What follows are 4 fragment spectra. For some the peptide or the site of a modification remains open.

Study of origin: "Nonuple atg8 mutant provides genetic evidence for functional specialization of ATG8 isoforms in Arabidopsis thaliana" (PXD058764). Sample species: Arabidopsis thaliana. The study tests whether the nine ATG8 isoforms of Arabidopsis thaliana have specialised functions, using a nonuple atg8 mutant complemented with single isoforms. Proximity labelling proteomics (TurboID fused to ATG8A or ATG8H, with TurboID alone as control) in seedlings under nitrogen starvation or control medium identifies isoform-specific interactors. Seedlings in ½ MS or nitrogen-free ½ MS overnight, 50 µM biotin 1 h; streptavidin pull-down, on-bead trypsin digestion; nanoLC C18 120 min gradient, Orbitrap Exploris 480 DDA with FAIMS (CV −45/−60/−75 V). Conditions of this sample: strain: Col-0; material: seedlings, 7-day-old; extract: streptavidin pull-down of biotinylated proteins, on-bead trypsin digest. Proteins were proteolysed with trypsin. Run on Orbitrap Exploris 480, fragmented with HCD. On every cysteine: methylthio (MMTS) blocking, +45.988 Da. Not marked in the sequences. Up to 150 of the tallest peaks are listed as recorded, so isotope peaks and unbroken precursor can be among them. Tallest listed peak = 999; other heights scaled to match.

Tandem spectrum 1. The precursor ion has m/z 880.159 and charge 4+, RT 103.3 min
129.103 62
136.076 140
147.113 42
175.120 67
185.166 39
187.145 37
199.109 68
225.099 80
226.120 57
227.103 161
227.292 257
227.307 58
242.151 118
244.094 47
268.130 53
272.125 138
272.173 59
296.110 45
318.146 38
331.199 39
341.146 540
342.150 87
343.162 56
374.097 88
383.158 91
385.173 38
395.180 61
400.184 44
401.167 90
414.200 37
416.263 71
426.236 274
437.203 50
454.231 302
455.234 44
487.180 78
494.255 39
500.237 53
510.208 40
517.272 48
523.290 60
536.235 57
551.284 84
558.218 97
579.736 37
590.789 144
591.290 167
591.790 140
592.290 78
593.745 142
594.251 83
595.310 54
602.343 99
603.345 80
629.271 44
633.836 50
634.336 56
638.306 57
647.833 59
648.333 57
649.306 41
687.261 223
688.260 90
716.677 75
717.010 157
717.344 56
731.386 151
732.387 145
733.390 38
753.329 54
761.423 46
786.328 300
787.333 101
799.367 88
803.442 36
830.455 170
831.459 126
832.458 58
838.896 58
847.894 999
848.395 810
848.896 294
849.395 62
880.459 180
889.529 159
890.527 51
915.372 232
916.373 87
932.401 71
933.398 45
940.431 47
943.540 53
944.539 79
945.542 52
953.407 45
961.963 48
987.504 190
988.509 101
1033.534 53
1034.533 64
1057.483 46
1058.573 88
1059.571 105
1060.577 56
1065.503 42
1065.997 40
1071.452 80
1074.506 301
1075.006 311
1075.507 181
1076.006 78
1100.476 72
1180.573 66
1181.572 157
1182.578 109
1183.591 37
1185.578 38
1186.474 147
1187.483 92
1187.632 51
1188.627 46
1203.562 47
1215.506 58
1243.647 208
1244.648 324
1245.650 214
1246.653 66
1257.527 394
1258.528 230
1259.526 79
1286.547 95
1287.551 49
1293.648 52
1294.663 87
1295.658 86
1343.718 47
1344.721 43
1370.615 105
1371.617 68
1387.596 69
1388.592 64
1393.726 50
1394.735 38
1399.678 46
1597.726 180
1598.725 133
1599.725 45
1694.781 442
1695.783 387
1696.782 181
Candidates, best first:
1. SHCIAEVEK(+27.99)DAIPENLPPLTADFAEDKDVCK, probability 90%
Modifications: formylation on K9; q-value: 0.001; Measured neutral mass: 3516.607 Da
Interpreted peaks:
  129.103 y1-H2O
  147.113 y1
  199.109 internal-PE-CO
  225.099 b2
  227.103 internal-PE
  244.094 b4(2+)
  272.125 internal-K(+27.99)D
  296.110 y2
  341.146 internal-PEN
  342.150 internal-PEN isotope
  343.162 internal-K(+27.99)DA
  374.097 b3
  383.158 internal-EK(+27.99)D-H2O
  395.180 y3
  401.167 internal-EK(+27.99)D
  454.231 internal-IPEN
  455.234 internal-IPEN isotope
  487.180 b4
  500.237 internal-VEK(+27.99)D
  510.208 y4
  536.235 b9(2+)
  551.284 internal-PENLP
  558.218 b5
  593.745 b10(2+)
  594.251 b10(2+) isotope
  595.310 internal-PPLTAD
  629.271 b11(2+)
  638.306 y5
  648.333 internal-PENLPP
  687.261 b6
  688.260 b6 isotope
  716.677 y19(3+)
  717.010 y19(3+) isotope
  717.344 y19(3+) 2nd isotope
  753.329 y6
  786.328 b7
  787.333 b7 isotope
  799.367 y14(2+)
  838.896 y15-H2O(2+)
  847.894 y15(2+)
  848.395 y15(2+) isotope
  848.896 y15(2+) 2nd isotope
  849.395 y15(2+) 3rd isotope
  915.372 b8
  916.373 b8 isotope
  953.407 y8
  1065.503 y19-H2O(2+)
  1065.997 y19-H2O(2+) isotope
  1074.506 y19(2+)
  1075.006 y19(2+) isotope
  1075.507 y19(2+) 2nd isotope
  1076.006 y19(2+) 3rd isotope
  1100.476 y9
  1215.506 y10
  1257.527 b11
  1258.528 b11 isotope
  1259.526 b11 2nd isotope
  1286.547 y11
  1287.551 y11 isotope
  1370.615 b12
  1371.617 b12 isotope
  1387.596 y12
  1388.592 y12 isotope
  1597.726 y14
  1598.725 y14 isotope
  1599.725 y14 2nd isotope
  1694.781 y15
  1695.783 y15 isotope
  1696.782 y15 2nd isotope

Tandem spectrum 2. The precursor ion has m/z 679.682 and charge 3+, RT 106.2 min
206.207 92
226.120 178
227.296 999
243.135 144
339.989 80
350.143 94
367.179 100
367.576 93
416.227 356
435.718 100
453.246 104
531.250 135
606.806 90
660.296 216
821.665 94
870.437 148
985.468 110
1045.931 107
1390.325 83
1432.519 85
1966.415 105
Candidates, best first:
1. EIIPQLNMIDPIEN(+0.98)GPSR, probability 90%
Modifications: deamidation on N14; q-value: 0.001; Measured neutral mass: 2036.024 Da
Interpreted peaks:
  243.135 b2
  416.227 y4
  435.718 y8(2+)
  453.246 internal-PQLN
  531.250 y5
  660.296 y6
  870.437 y8
  985.468 y9

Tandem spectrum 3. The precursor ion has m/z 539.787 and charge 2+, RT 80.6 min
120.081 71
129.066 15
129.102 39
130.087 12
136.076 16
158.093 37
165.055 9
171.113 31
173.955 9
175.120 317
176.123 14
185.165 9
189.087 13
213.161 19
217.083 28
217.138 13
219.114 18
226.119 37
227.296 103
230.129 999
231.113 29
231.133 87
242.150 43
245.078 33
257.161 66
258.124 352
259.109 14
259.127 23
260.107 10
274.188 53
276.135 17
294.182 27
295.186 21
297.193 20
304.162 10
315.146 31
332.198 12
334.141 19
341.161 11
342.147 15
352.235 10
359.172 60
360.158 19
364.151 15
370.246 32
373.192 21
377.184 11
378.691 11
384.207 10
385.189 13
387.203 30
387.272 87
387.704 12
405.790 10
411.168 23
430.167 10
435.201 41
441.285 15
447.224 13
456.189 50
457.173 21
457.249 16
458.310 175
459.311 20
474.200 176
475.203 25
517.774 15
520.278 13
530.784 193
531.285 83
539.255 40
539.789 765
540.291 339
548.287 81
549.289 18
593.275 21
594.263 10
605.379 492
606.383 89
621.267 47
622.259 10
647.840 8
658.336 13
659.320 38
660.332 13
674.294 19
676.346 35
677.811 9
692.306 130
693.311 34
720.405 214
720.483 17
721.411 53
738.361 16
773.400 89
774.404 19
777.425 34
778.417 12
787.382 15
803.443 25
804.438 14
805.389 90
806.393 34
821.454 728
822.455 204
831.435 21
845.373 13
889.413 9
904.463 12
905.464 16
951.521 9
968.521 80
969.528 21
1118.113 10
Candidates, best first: no peptide assigned
Measured neutral mass: 1077.559 Da

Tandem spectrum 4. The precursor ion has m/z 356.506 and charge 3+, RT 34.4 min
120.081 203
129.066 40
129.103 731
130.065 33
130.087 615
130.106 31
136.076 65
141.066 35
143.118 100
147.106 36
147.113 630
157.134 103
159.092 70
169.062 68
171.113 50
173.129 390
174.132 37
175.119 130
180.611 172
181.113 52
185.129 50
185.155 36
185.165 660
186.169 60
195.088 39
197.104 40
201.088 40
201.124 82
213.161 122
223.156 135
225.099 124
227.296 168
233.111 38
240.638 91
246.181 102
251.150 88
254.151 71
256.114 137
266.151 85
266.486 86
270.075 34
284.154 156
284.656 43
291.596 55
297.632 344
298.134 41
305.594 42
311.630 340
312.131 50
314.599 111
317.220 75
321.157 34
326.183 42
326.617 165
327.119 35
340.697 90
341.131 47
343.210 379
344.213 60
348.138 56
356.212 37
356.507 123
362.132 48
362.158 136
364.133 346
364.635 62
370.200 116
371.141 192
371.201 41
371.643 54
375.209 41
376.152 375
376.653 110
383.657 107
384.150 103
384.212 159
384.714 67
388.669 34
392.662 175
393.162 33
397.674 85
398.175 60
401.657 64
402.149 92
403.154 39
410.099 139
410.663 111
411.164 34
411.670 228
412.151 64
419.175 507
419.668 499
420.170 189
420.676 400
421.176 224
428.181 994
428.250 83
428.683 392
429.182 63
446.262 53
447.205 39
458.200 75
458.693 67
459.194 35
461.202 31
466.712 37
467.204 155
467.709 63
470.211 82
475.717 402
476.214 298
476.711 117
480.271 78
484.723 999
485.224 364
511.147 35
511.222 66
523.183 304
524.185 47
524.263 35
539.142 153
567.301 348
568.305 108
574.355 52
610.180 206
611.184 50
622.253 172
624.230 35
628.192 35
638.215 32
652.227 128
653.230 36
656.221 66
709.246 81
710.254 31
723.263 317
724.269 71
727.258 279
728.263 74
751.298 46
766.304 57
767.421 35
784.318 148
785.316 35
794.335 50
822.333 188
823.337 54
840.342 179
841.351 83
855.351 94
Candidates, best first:
1. VLAGGGEEAVK, carrying a calcium ion in place of two protons (+37.947 Da) at an undetermined site, probability 90%
Measured neutral mass: 1066.496 Da
Interpreted peaks:
  129.103 y1-H2O
  130.087 y1-NH3
  130.106 y1-H2O isotope
  147.113 y1
  185.165 a2
  186.169 a2 isotope
  213.161 b2
  246.181 y2
  317.220 y3
  356.507 p(3+)
  383.657 y8-H2O(2+)
  384.150 y8-NH3(2+)
  392.662 y8(2+)
  393.162 y8(2+) isotope
  419.175 y9-H2O(2+)
  419.668 y9-NH3(2+)
  420.170 y9-NH3(2+) isotope
  428.181 y9(2+)
  428.250 y4-H2O
  428.683 y9(2+) isotope
  429.182 y9(2+) 2nd isotope
  446.262 y4
  475.717 y10-H2O(2+)
  484.723 y10(2+)
  485.224 y10(2+) isotope
  622.253 b7
  751.298 b8
  766.304 y8-H2O
  784.318 y8
  785.316 y8 isotope
  794.335 a9
  822.333 b9
  823.337 b9 isotope
  855.351 y9